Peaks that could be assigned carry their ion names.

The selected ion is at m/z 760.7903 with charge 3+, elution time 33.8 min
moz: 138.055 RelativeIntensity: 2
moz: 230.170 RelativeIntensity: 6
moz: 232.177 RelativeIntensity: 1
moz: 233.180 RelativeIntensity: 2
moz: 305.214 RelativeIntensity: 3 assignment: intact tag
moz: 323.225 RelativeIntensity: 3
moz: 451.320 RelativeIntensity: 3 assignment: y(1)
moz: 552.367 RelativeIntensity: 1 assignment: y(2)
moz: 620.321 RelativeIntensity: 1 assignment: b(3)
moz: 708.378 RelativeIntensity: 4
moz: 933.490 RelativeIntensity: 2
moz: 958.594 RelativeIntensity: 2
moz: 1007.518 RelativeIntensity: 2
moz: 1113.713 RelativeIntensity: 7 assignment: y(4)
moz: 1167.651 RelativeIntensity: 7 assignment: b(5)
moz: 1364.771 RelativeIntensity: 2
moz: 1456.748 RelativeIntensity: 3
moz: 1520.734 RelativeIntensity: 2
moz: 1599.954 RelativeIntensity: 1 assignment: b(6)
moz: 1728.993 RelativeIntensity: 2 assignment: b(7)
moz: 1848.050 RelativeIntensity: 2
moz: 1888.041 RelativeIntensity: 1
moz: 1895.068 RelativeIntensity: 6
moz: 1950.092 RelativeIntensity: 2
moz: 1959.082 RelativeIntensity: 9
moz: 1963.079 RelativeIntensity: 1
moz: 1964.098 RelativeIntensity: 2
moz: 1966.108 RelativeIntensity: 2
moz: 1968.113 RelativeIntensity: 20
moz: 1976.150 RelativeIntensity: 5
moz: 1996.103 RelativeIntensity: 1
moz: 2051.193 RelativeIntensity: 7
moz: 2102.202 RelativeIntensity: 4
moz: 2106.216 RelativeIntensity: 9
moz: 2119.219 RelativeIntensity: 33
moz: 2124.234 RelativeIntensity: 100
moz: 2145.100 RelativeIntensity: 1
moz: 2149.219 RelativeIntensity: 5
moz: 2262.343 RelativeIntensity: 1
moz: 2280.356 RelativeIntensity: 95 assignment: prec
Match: [+304.2071]-GEEK[+304.2071]DK[+304.2071]ETK[+304.2071] (confidence 0.90)
Modifications: a TMTpro tag on the N-terminus, a TMTpro tag on K4, a TMTpro tag on K6 and a TMTpro tag on K9
Molecular formula: C75[13C]28H174N16[15N]8O31
Matched intensity: 33%
Cleavages seen: 5 of 8
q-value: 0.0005
Source protein: Microtubule-associated protein 1B (Map1b, P15205)
Residues: 2306-2314
Measured neutral mass: 2279.349 Da
Residues whose order the peaks leave open: G1-E3, K4-D5

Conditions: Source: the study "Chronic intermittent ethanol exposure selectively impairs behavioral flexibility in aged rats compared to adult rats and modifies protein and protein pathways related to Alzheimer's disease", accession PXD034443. Biological source: Rattus norvegicus. Conditions of this sample: material: hippocampus; time: young adult (8 weeks old at start); tmt mix: ethanol gavage and water gavage rats; fraction: 4. Digestion protease: trypsin. Instrument = Q Exactive HF.